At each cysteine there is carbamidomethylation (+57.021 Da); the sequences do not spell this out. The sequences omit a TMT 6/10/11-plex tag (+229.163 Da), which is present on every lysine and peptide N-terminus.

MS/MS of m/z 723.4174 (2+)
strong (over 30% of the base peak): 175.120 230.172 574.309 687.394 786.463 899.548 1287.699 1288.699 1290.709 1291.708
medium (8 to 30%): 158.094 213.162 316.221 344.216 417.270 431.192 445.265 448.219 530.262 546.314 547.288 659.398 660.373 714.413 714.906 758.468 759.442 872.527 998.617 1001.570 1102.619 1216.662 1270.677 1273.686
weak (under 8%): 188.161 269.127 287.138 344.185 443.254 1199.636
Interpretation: NTEIVIVGSER (0.99)
Modifications: only the fixed ones | Formula: C59[13C]4H109N16[15N]O21 | Monoisotopic mass: 1444.8088 Da | Explained intensity: 74% | Source protein: Ig domain protein (Dhaf_4481, B8FWI4) | Protein positions: 202-212
Marked peaks: 786.463 b5, 687.394 b4, 574.309 b3, 175.120 y1, 230.172 intact tag, 899.548 b6, 872.527 y8, 1102.619 y10, 344.216 b1, 759.442 y7, 1001.570 y9, 714.906 p-NH3++, 445.265 b2, 660.373 y6, 448.219 y4, 431.192 y4-NH3, 546.314 a3, 547.288 y5, 714.413 p-H2O++, 659.398 a4, 316.221 a1, 998.617 b7, 417.270 a2, 158.094 y1-NH3, 213.162 internal IV, 530.262 y5-NH3, 758.468 a5, 287.138 y2-NH3, 344.185 internal TEI, 443.254 internal TEIV

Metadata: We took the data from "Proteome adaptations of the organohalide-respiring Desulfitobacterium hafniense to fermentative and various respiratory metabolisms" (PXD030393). The sample was taken from Desulfitobacterium hafniense DCB-2. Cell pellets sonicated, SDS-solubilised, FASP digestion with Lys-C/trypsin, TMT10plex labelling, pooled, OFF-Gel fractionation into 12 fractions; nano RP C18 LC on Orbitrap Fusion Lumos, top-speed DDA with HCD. Sample conditions: strain: DCB-2; material: cells; extract: OFF-Gel peptide fraction; fraction: 02. Digested with trypsin. How were the spectra acquired? On Orbitrap Fusion Lumos, using HCD.